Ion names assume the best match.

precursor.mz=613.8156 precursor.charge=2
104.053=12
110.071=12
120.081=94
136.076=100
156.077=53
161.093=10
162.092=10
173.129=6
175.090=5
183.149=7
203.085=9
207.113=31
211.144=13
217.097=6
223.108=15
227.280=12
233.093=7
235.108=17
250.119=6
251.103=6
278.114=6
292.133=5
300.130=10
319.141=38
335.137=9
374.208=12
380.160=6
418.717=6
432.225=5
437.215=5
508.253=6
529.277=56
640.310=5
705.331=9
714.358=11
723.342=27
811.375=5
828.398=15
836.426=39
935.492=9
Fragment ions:
- 161.093: y2 +AA
- 292.133: y3 +M
- 437.215: b4
- 508.253: b5 +A
- 723.342: b7 +SQ
- 836.426: b8 +L
- 418.717: b8++
- 935.492: b9 +V
- 705.331: b7-H2O
- 104.053: imm M
- 110.071: imm H
Top candidate: AHEVASQLVMAA
Estimated confidence: 99%
Lower-ranked matches: none
Bonds covered: 6 of 11; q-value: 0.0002; Precursor neutral mass: 1225.617 Da; Cleavage: one end was not made by the enzyme; Order not fixed by the main ion series: A1-V4, S6-Q7

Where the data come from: Digestion of the proteins employed trypsin. Note that fragmentation was by HCD.